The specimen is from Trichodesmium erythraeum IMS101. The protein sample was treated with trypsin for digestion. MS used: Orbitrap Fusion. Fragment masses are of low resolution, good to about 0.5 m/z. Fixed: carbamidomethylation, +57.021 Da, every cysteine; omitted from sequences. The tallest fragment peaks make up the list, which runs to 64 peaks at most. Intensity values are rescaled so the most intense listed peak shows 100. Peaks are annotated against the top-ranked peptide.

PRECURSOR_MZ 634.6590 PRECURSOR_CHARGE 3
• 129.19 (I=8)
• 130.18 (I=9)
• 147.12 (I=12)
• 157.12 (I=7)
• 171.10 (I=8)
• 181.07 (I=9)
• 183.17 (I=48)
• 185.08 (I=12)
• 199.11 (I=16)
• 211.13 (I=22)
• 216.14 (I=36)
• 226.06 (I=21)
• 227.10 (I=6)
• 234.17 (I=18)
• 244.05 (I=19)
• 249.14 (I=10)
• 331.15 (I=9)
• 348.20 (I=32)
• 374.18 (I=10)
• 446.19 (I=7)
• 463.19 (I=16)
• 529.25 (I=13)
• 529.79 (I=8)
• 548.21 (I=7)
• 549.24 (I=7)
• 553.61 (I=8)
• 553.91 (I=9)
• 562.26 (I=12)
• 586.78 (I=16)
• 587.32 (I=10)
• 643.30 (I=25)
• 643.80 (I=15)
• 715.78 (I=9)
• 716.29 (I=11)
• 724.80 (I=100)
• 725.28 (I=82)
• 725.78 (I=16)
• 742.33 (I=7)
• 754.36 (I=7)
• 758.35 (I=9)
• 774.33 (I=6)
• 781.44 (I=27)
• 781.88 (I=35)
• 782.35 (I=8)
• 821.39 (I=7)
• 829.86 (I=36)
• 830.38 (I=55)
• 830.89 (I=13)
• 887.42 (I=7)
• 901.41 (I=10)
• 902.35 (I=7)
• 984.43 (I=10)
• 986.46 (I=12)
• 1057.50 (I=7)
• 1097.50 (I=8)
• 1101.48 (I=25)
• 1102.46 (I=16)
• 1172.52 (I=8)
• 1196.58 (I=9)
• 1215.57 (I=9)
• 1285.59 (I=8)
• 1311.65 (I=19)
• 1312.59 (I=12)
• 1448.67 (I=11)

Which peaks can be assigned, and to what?
147.12: y1
234.17: y2
348.20: y3
463.19: y4
562.26: y5
901.41: y8
1057.50: y9
529.25: y9++
1172.52: y10
586.78: y10++
1285.59: y11
643.30: y11++
1448.67: y12
724.80: y12++
781.88: y13++
830.38: y14++
553.91: y14+++
244.05: b2
171.10: b3++
129.19: y1-H2O
130.18: y1-NH3
331.15: y3-NH3
446.19: y4-NH3
226.06: b2-H2O
216.14: a2
902.35: y8 isotope

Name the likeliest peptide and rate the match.
NEPIYIDRPEIVDNSK, probability 99%

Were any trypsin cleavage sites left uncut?
No.